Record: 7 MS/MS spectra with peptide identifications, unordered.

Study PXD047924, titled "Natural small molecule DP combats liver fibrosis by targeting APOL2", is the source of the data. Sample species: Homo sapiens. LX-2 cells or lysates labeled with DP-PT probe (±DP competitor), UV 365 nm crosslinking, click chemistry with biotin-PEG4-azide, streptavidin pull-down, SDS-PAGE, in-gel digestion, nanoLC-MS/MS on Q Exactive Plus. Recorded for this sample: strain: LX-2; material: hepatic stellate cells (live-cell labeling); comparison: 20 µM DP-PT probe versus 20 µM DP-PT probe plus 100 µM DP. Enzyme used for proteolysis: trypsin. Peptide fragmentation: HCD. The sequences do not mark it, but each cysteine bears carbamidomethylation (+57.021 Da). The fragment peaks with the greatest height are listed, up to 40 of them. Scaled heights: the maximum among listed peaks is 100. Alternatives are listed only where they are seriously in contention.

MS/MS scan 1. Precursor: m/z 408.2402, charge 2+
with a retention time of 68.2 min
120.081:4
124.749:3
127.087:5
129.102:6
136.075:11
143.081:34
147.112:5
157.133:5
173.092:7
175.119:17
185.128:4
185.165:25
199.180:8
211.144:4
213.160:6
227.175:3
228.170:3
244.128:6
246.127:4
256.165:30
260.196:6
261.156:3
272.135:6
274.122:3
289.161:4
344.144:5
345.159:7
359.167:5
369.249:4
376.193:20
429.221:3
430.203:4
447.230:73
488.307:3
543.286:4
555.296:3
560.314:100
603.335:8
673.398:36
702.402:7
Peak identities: y1 +R 175.119, y2 +N 289.161, y3 +S 376.193, y4 +A 447.230, y5 +L 560.314, y6 +I 673.398, b1 +[+43.0058]-V 143.081, b2 +I 256.165, b3 +L 369.249, y2-NH3 272.135, y3-NH3 359.167, y4-H2O 429.221, y4-NH3 430.203, y5-NH3 543.286, a2 228.170, int. LA-CO 157.133, int. LA 185.128, int. IL-CO 199.180, int. IL 227.175
Ranked matches:
1. [+43.0058]-VILASNR: good, 85%
Mods: carbamylation on the N-terminus
Cleavages seen: 6 of 6
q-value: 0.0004
Order not shown by the fragments: none

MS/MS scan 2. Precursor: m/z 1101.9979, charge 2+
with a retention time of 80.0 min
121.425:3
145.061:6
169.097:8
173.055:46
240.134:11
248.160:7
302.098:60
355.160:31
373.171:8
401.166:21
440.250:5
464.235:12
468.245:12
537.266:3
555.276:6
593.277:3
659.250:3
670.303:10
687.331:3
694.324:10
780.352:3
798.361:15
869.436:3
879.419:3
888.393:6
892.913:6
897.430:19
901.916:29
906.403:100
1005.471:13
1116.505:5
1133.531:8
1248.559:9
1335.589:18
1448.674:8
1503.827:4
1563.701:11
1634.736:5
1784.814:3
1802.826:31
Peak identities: y2 +TK 248.160, y4 +SE 464.235, y5 +E 593.277, y6 +T 694.324, y8 +PD 906.403, y9 +V 1005.471, y10 +Q 1133.531, y11 +D 1248.559, y12 +S 1335.589, y13 +L 1448.674, y14 +D 1563.701, y15 +A 1634.736, y17 +PA 1802.826, y17^2+ 901.916, b1 +[+43.0058]-E 173.055, b2 +E 302.098, b3 +V 401.166, y8-H2O 888.393, y10-NH3 1116.505, y17-H2O 1784.814, y17-H2O^2+ 892.913, a1 145.061, a3 373.171, int. PA 169.097, int. PAA 240.134, int. PAAD 355.160, int. PAADL 468.245, int. PAADLS 555.276, int. PDTESE 659.250
Ranked matches:
1. [+43.0058]-EEVPAADLSDQVPDTESETK: good, 90%
Mods: carbamylation on the N-terminus
Cleavages seen: 15 of 19
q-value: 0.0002
From protein: Complement C3 (C3, Q2UVX4)
Order not shown by the fragments: P4-A5, P13-D14, S17-E18, T19-K20

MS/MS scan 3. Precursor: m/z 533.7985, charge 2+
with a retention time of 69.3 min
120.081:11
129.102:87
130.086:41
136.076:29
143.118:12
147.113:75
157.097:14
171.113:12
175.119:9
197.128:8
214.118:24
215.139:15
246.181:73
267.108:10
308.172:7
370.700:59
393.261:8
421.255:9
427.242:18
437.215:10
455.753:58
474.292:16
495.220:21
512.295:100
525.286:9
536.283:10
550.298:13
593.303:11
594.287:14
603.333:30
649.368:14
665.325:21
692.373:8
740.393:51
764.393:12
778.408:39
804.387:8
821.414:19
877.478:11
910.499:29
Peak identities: y1 +K 147.113, y2 +V 246.181, y4 +VE 474.292, y5 +E 603.333, y6 +H 740.393, y6^2+ 370.700, y7^2+ +L 427.242, y8 +G 910.499, y8^2+ 455.753, b1 +[+43.0058]-I 157.097, b2 +G 214.118, b5 +LHE 593.303, b6 +V 692.373, b7 +E 821.414, y1-NH3 130.086, a1 129.102, parent-NH3^2+ 525.286, int. GL-CO 143.118, int. GL 171.113, int. HE 267.108, int. GLH 308.172, int. GLHE 437.215, int. HEVE 495.220
Ranked matches:
1. [+43.0058]-IGLHEVEVK: good, 90%
Mods: carbamylation on the N-terminus
Cleavages seen: 8 of 8
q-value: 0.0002
From protein: Complement C3 (C3, Q2UVX4)
Order not shown by the fragments: none

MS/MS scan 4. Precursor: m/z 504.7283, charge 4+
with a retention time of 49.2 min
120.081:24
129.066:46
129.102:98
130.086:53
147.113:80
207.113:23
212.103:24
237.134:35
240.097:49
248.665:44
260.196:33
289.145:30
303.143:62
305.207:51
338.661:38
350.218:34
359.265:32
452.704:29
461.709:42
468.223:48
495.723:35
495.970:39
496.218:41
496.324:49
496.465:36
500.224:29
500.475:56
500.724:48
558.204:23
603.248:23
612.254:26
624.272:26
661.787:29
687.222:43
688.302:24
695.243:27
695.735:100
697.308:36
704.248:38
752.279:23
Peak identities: y1 +K 147.113, y2 +L 260.196, y3 +V 359.265, y4 +H 496.324, y4^2+ 248.665, y5^2+ +I 305.207, y10^2+ 612.254, y11^2+ +V 661.787, y12^2+ +A 697.308, b12^2+ 704.248, y1-H2O 129.102, y1-NH3 130.086, y10-H2O^2+ 603.248, y12-H2O^2+ 688.302, b2-NH3 240.097, b4-H2O 468.223, b5-H2O^2+ 303.143, b6-H2O^2+ 338.661, b10-NH3^2+ 558.204, b12-H2O^2+ 695.243, b12-NH3^2+ 695.735, b13-NH3^2+ 752.279, parent-H2O^4+ 500.224, parent-NH3^4+ 500.475, int. HV 237.134, int. IHV 350.218, parent-NH3^4+ 13C 500.724
Ranked matches:
1. QQTQHAVEGDCDIHVLK and a calcium ion in place of two protons (+37.947 Da), position not fixed by the fragments: good, 90%
From protein: Alpha-2-HS-glycoprotein (AHSG, P12763)

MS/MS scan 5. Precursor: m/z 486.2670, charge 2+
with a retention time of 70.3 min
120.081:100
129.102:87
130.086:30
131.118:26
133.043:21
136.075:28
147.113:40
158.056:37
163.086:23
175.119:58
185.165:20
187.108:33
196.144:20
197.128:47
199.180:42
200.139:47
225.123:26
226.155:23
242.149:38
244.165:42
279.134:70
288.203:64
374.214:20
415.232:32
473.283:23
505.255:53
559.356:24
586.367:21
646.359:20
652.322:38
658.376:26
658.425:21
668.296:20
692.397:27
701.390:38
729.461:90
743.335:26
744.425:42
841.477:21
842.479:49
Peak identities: y1 +R 175.119, y3 +AQ 374.214, y4 +V 473.283, y5 +L 586.367, y6 +D 701.390, b1 +[+43.0058]-N 158.056
Ranked matches:
1. [+43.0058]-NIDLVAQR: good, 90%
Mods: carbamylation on the N-terminus
Cleavages seen: 6 of 7
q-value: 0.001
From protein: Vesicle-associated membrane protein 7 (VAMP7, P51809)
Order not shown by the fragments: A6-Q7

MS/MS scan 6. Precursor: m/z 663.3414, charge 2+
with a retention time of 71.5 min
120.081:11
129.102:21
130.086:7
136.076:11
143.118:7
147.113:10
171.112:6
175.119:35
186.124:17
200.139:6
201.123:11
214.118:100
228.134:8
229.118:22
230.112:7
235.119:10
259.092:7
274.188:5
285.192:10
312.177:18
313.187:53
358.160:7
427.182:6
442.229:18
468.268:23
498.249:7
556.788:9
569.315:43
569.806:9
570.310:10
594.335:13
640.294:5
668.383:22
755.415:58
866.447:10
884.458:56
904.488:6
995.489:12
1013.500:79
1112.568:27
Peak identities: y1 +R 175.119, y2 +H 312.177, y4 +GV 468.268, y5 +T 569.315, y6 +V 668.383, y7 +S 755.415, y8 +E 884.458, y9 +E 1013.500, y10 +V 1112.568, y10^2+ 556.788, b2 +[+43.0058]-GI 214.118, b3 +V 313.187, b4 +E 442.229, y8-H2O 866.447, y9-H2O 995.489, y9-H2O^2+ 498.249, b6-H2O 640.294, a2 186.124, a3 285.192, int. VT 201.123, int. VE 229.118, int. EE 259.092, int. VEE 358.160
Ranked matches:
1. [+43.0058]-GIVEESVTGVHR: good, 90%
Mods: carbamylation on the N-terminus
Cleavages seen: 9 of 11
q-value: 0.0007
Order not shown by the fragments: G1-I2, G9-V10

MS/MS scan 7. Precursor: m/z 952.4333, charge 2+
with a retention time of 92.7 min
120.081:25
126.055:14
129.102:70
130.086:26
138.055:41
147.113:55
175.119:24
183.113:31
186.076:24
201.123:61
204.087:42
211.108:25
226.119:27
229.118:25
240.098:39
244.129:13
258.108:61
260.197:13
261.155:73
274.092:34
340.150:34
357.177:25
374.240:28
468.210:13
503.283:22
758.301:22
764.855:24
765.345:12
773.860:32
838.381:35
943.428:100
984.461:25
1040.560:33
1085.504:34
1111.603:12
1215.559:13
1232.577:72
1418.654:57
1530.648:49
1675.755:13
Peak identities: y1 +K 147.113, y2 +N 261.155, y3 +L 374.240, y4 +E 503.283, y8 984.461, y9 +T 1085.504, y10 +F 1232.577, y11 +W 1418.654, y12^2+ +Q 773.860, y13 +E 1675.755, y13^2+ 838.381, b2 +EV 229.118, y1-H2O 129.102, y1-NH3 130.086, y2-NH3 244.129, y10-NH3 1215.559, y12-H2O^2+ 764.855, y12-NH3^2+ 765.345, b2-H2O 211.108, b3-H2O 340.150, b4-H2O 468.210, a2 201.123, parent-H2O^2+ 943.428, int. EQ-H2O 240.098, int. EQ 258.108, int. VEQ 357.177, Imm-F 120.081
Ranked matches:
1. EVEQWFTTQTEELNK plus a sodium ion in place of a proton (+21.982 Da), site not determined: good, 90%
From protein: Keratin, type I cuticular Ha1 (KRT31, Q15323)